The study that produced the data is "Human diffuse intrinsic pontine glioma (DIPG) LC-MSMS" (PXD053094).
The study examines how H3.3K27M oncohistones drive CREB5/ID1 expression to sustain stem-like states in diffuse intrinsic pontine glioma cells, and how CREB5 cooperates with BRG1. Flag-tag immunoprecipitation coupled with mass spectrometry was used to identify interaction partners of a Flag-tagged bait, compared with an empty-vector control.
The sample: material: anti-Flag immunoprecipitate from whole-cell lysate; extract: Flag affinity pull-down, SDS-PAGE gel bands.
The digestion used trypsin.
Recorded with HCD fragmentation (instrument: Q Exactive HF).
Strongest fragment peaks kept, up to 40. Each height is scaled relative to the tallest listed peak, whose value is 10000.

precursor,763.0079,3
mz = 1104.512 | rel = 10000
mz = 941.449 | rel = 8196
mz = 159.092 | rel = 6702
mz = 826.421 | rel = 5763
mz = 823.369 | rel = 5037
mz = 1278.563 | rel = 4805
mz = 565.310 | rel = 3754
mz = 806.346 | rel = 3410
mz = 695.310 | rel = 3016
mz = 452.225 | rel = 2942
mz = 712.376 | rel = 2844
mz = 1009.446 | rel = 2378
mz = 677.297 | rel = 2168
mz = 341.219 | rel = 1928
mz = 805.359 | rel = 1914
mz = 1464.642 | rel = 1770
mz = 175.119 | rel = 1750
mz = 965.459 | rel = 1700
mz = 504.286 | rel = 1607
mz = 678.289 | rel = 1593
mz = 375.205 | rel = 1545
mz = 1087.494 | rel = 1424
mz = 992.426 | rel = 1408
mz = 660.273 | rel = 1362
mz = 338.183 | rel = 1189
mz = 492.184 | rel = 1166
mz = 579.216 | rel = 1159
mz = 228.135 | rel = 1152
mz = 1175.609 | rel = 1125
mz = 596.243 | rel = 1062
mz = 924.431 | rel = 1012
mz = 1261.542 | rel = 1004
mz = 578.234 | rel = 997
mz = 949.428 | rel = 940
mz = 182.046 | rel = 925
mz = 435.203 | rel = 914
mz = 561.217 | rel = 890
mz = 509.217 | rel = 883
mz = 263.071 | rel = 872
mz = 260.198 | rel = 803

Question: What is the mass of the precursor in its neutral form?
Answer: (m/z − 1.00728) × 3 = 2286.002 Da.

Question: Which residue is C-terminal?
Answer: It is arginine (R).

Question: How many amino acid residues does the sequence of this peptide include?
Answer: It contains 17 residues.

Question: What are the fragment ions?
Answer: 159.092 W immonium, 175.119 y1+, 228.135 VQ internal, 338.183 y2+, 375.205 NFI internal, 435.203 y3-NH3+, 452.225 y3+, 492.184 b4-NH3+, 565.310 y4+, 578.234 b5-H2O+, 579.216 b5-NH3+, 596.243 b5+, 677.297 b6-H2O+, 678.289 b6-NH3+, 695.310 b6+, 712.376 y5+, 805.359 b7-H2O+, 806.346 b7-NH3+, 823.369 b7+, 826.421 y6+, 924.431 y7-NH3+, 941.449 y7+, 992.426 b8-NH3+, 1009.446 b8+, 1087.494 y8-NH3+, 1104.512 y8+, 1261.542 y9-NH3+, 1278.563 y9+, 1464.642 y10+

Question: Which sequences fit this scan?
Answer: QNHESVQWC[+71.0371]YDNFINYR
Reliability: 0.90
Competing matches: none close

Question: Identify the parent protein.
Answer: ATP-dependent RNA helicase DHX15 (DHX15, O43143), residues 636 to 652.

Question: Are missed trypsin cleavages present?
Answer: No.